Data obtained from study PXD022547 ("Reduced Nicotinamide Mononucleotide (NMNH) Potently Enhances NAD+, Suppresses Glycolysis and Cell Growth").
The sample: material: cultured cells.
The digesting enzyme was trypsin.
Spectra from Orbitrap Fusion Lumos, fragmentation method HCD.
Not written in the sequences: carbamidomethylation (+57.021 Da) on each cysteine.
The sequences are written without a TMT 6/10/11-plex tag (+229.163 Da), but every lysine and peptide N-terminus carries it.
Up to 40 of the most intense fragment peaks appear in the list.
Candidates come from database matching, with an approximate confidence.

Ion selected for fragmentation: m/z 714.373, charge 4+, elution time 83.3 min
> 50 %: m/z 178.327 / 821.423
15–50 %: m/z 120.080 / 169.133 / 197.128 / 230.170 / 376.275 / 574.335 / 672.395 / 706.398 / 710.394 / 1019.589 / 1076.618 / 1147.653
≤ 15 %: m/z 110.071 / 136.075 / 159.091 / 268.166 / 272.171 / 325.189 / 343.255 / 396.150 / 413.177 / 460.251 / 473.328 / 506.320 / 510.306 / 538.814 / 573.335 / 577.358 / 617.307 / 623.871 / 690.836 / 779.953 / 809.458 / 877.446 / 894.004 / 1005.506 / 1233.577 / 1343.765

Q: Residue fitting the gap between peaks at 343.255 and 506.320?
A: The residue mass of tyrosine (Y) is 163.063, which matches the gap of 163.065.

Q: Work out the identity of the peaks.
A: 110.07 (Imm-H) | 120.08 (Imm-F) | 136.08 (Imm-Y) | 169.13 (PV-CO internal) | 197.13 (PV internal) | 230.17 (cleaved tag) | 268.17 (PVA internal) | 272.17 (y2) | 325.19 (PVAG internal) | 343.26 (b1) | 413.18 (PSNN internal) | 460.25 (y4) | 506.32 (b2) | 510.31 (y9++) | 538.81 (y10++) | 573.34 (y5) | 574.34 (y11++) | 577.36 (b3) | 623.87 (y12++) | 672.40 (y13++) | 706.40 (b4) | 710.39 (y6) | 809.46 (y7) | 821.42 (b5) | 1005.51 (b7) | 1019.59 (y9) | 1076.62 (y10) | 1147.65 (y11) | 1233.58 (b9) | 1343.77 (y13)

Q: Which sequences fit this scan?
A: IYAEDPSNNFMPVAGPLVHLSTPR (high)